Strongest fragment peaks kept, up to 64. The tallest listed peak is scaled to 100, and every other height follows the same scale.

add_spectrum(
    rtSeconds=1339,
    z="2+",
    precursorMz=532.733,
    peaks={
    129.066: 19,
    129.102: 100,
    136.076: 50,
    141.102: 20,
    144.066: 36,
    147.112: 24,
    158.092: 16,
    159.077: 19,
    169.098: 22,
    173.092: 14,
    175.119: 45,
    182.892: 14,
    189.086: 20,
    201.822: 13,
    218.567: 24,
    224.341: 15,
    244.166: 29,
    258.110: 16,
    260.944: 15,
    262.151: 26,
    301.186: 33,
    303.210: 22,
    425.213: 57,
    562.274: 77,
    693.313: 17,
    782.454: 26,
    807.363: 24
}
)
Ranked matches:
- AGENMHYSR, 0.99
Calculated monoisotopic mass: 1063.4505 Da | Intensity explained: 44% | Measured neutral mass: 1063.451 Da | Order taken from the database: A1-G2
Matched peaks:
175.12	y1 +R
262.15	y2 +S
425.21	y3 +Y
562.27	y4 +H
693.31	y5 +M
807.36	y6 +N
129.07	b2 +AG
258.11	b3 +E
158.09	y1-NH3
136.08	imm(Y)

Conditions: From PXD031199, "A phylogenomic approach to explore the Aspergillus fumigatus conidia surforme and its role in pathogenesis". Experimental condition: material: conidial surface peptides (trypsin shaving); medium: potato dextrose agar. Protease used: trypsin. Acquired on Q Exactive HF.